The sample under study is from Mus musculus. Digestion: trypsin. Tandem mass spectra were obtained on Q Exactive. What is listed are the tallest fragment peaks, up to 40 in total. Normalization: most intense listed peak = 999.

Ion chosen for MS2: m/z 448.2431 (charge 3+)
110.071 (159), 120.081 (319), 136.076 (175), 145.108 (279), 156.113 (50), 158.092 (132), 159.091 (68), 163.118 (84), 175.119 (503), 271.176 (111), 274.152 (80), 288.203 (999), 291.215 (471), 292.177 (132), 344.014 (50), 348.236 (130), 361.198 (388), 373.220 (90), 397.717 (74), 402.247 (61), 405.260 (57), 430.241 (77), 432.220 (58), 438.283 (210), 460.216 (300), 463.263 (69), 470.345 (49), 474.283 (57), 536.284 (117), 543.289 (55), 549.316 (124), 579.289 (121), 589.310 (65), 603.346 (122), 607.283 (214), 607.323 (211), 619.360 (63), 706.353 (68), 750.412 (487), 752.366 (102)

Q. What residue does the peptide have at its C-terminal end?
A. K, that is, lysine.

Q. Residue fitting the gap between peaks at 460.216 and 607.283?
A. The gap comes to 147.067. The residue that fits is phenylalanine (F), residue mass 147.068.

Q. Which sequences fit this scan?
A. [iTRAQ4plex]-EGEFVAQFK[iTRAQ4plex]
Chance of being right: 90%

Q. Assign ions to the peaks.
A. 120.081 -> imm. F; 145.108 -> whole tag; 274.152 -> b1; 291.215 -> y1; 432.220 -> a3; 438.283 -> y2; 460.216 -> b3; 549.316 -> y3-NH3; 579.289 -> a4; 607.283 -> b4; 706.353 -> b5

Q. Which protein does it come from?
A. Proliferation-associated protein 2G4 (Pa2g4, P50580), residues 312 to 320.

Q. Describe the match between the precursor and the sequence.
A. By calculation the m/z is 448.2464, which means an error of -7.3 ppm.

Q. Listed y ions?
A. y1 and y2.